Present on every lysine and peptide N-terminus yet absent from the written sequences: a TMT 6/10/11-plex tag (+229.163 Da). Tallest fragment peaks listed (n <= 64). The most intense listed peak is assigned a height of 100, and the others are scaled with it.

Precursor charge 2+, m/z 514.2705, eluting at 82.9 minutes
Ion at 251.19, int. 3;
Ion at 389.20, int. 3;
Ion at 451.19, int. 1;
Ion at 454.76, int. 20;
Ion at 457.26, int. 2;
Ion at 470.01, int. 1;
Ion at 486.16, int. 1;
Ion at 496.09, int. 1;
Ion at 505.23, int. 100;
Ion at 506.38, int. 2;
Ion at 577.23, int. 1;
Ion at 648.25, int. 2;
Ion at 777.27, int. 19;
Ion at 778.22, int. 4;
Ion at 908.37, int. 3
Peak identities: 505.23 p-18^2, 777.27 b5, 778.22 b5 13C, 908.37 b6, 251.19 y2, 648.25 b4, 577.23 b3
Best candidate: SFIAEMT
Chance of being right: 98%
PTMs: only the fixed ones
Chemical formula: C43[13C]4H75N8[15N]O14S
Precursor error: +0.6 ppm
Explained intensity: 81%
Backbone bonds with an ion: 4 of 6
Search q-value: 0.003
Species: Homo sapiens
Peptide ends: one end was not made by the enzyme

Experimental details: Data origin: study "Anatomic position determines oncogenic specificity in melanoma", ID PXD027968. Taxonomy: Homo sapiens. Conditions of this sample: strain: WM3918; material: melanoma cells; genotype: CRKL overexpression; extract: anti-V5 immunoprecipitation; multiplexed groups: V5-tagged CRKL bait (6 replicates) and untagged CRKL control (5 replicates). The digesting enzyme was trypsin. The measurements used Orbitrap Fusion Lumos as the mass spectrometer and CID for fragmentation. MS2 resolution: low (0.5 m/z tolerance).